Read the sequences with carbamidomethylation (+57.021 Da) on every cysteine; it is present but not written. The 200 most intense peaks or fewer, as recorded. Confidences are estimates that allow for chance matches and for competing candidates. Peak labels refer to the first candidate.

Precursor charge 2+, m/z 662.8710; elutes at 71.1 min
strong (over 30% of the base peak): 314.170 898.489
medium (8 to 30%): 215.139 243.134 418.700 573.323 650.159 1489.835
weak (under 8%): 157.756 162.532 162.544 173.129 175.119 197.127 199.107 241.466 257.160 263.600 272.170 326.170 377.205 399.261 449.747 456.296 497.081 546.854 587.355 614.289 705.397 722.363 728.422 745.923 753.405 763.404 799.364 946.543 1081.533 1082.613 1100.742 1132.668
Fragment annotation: y3 (377.205); y5 (573.323); y8 (898.489); y8²⁺ (449.747); y10 (1082.613); b2 (243.134); b3 (314.170); a2 (215.139); PV internal (197.127); PVE internal (326.170)
Proposed sequence: LEALPVEPVTEK
Match probability: 90%
Other candidates: none in contention
Error: -0.9 ppm
Explained intensity: 62%
Cleavages seen: 5 of 11
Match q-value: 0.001

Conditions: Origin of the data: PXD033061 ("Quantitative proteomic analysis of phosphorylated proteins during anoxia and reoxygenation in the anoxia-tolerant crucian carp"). Sample organism: Carassius carassius. Conditions of this sample: material: brain; extract: phosphopeptides (TiO2 enrichment). The protein sample was treated with trypsin for digestion. For these measurements the instrument was Q Exactive.